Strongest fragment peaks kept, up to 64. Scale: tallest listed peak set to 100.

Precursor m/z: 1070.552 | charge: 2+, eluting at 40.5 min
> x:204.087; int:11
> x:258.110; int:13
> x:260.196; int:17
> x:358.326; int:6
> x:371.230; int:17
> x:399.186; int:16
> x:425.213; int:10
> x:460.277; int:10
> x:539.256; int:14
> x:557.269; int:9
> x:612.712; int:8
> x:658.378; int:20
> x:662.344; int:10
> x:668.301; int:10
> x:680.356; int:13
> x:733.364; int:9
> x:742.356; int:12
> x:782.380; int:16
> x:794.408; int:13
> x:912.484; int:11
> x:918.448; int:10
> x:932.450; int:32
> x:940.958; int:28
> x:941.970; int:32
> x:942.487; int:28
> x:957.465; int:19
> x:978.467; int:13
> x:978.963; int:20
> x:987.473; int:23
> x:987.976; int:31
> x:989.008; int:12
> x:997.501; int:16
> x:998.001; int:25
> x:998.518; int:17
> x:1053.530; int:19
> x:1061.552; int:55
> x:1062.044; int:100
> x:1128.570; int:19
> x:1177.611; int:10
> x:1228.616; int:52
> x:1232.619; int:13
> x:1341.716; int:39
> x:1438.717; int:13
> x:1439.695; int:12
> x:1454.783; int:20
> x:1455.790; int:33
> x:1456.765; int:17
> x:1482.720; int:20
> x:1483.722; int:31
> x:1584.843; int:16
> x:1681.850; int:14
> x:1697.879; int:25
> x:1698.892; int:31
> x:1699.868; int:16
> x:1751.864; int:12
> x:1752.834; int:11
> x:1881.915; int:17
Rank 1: none found
Precursor neutral mass: 2139.089 Da

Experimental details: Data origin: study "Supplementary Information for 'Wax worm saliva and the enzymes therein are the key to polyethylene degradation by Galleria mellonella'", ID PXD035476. The sample material stems from Galleria mellonella. For digestion, trypsin was used. Data acquired on Q Exactive HF.